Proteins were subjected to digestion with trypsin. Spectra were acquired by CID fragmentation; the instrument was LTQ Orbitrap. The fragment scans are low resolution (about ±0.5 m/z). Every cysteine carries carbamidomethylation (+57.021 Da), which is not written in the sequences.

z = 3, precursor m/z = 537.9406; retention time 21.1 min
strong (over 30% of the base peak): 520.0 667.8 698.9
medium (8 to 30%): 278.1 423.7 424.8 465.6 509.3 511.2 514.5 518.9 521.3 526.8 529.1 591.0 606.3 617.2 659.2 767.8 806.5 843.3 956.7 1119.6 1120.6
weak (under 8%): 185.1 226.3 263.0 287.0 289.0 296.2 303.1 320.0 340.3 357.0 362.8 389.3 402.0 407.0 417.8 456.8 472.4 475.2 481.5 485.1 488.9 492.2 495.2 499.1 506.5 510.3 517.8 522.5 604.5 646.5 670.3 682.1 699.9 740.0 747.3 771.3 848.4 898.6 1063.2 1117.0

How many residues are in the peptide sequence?
Number of residues: 13.

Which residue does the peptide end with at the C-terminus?
That is lysine (K).

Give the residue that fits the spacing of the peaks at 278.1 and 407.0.
The spacing comes out at 128.9. That corresponds to glutamate (E), residue mass 129.0.

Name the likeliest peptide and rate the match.
1) SKYIREEDLAEMK - confident

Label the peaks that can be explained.
| m/z | ion |
|---|---|
| 698.9 | y11++ |
| 667.8 | b11++ |
| 617.2 | y10++ |
| 278.1 | y2 |
| 511.2 | b8++ |
| 1120.6 | y9 |
| 591.0 | y5 |
| 659.2 | b11-H2O++ or b11-NH3++ |
| 509.3 | y12+++ |
| 407.0 | y3 |
| 296.2 | y5++ |
| 492.2 | b4 |
| 475.2 | b4-NH3 |

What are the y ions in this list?
y2, y3, y5, y9, y10, y11 and y12.

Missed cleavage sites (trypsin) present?
The sequence shows 2: after K2 and R5.

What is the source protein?
V-type ATP synthase alpha chain (atpA, A0A2T5IRF4), residues 559 to 571.

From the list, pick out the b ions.
b4, b8 and b11.